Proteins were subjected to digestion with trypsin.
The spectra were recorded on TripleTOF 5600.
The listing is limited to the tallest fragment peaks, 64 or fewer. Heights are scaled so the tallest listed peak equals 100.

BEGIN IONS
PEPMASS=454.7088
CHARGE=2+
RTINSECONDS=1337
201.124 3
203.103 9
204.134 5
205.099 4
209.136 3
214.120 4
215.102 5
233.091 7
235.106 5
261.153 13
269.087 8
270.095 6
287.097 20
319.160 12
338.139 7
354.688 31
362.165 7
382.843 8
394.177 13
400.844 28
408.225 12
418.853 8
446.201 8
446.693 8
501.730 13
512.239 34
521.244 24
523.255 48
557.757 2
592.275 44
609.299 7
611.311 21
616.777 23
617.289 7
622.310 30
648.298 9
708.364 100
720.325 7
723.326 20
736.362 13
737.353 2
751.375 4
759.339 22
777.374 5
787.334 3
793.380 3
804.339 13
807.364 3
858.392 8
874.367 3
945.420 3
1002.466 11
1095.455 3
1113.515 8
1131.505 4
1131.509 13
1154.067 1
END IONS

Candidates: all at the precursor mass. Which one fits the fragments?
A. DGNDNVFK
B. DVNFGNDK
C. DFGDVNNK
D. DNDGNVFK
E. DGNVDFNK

E: DGNVDFNK.

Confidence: 0.99
Explained peaks:
y2 261.153
b3-H2O 269.087
b3 287.097
y3 408.225
prec-NH3++ 446.201
y4 523.255
y5 622.310
y6 736.362
y7 793.380